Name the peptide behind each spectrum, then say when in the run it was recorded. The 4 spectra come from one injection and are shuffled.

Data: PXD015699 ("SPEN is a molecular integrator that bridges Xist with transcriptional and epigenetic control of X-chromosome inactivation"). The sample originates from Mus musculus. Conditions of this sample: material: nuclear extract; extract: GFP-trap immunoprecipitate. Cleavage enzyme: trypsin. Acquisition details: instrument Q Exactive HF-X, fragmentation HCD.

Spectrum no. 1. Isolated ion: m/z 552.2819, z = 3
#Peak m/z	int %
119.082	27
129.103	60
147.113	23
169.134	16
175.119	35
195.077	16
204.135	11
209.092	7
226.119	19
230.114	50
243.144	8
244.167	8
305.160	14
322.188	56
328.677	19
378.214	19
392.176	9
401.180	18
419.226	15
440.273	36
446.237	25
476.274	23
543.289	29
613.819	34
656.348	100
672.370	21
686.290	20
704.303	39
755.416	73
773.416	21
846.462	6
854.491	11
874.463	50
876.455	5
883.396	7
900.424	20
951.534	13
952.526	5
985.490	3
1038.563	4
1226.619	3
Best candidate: ADNKGMSPVVSEHRK
How sure: 99%
Matched peaks: {"y1-H2O": 129.103, "y1": 147.113, "int NK": 243.144, "y5 2+": 328.677, "y6 2+": 378.214, "b8-H2O 2+": 392.176, "b8 2+": 401.180, "y7-NH3 2+": 419.226, "y3": 440.273, "y8 2+": 476.274, "y11 2+": 613.819, "y5": 656.348, "b7-H2O": 686.290, "b7": 704.303, "y6": 755.416, "y7": 854.491, "b9-NH3": 883.396, "b9": 900.424, "y8": 951.534, "y9": 1038.563, "y11": 1226.619}
RT (min): 19.0

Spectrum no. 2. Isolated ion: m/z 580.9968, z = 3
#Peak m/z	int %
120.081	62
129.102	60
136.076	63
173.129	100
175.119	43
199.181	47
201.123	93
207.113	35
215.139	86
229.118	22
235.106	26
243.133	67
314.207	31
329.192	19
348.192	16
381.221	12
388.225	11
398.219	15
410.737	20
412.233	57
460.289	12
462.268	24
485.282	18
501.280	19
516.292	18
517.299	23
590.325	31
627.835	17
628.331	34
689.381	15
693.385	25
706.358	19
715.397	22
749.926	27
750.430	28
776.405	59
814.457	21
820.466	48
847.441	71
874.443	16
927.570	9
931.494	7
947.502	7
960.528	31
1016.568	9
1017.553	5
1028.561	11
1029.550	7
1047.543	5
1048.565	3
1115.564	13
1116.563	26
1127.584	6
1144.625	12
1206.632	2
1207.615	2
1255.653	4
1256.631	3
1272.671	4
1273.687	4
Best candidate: LELLQQEIKELQEK
How sure: 99%
Matched peaks: {"y1-H2O": 129.102, "a2": 215.139, "b2": 243.133, "y4": 517.299, "y10-H2O 2+": 627.835, "y5-H2O": 628.331, "y11 2+": 693.385, "y12 2+": 749.926, "y12 2+ isotope": 750.430, "y13 2+": 814.457, "y8": 1016.568, "y9-NH3": 1127.584, "y9": 1144.625, "y10-NH3": 1255.653, "y10": 1272.671}
RT (min): 64.6

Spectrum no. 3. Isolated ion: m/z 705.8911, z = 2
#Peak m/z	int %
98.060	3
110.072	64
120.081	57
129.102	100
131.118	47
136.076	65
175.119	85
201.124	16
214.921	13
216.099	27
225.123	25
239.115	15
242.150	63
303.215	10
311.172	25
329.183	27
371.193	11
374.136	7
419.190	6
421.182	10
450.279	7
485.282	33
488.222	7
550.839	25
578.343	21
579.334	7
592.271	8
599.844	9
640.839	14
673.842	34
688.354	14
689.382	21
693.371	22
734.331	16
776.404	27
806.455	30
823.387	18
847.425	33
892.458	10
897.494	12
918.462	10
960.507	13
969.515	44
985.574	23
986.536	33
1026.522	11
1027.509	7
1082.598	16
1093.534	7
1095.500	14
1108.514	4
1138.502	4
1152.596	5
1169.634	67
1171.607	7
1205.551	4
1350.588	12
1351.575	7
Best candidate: LQSLYIDQFKR
How sure: 99%
Matched peaks: {"immonium F": 120.081, "immonium Y": 136.076, "y1": 175.119, "int SL": 201.124, "int QS": 216.099, "b2-NH3": 225.123, "b2": 242.150, "y2": 303.215, "b3-H2O": 311.172, "b3": 329.183, "y3": 450.279, "y4": 578.343, "y10-NH3 2+": 640.839, "y5": 693.371, "y6": 806.455, "y7": 969.515, "y8": 1082.598, "y9-NH3": 1152.596, "y9": 1169.634}
RT (min): 49.6

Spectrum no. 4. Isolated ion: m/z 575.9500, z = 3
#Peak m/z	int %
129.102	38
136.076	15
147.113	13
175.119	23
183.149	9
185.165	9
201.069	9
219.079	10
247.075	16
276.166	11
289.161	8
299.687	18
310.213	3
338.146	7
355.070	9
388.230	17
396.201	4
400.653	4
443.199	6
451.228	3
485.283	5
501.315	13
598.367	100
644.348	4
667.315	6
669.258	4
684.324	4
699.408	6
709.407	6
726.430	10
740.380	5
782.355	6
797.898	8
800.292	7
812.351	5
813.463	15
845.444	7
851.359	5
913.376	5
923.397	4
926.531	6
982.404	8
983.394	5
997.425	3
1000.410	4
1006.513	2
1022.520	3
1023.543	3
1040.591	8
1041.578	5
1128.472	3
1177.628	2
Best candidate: MDSSQHNLSQPLVNR
How sure: 99%
Matched peaks: {"y1": 175.119, "a2": 219.079, "b2": 247.075, "y2": 289.161, "y5 2+": 299.687, "int PLV": 310.213, "y3": 388.230, "b7 2+": 400.653, "y4": 501.315, "y5": 598.367, "y11-H2O 2+": 644.348, "y6-NH3": 709.407, "y6": 726.430, "y13 2+": 740.380, "y14 2+": 797.898, "b7": 800.292, "y7": 813.463, "b8": 913.376, "y8": 926.531, "b9-H2O": 982.404, "b9-NH3": 983.394, "b9": 1000.410, "y9-NH3": 1023.543, "y9": 1040.591, "b10": 1128.472, "y10": 1177.628}
RT (min): 34.3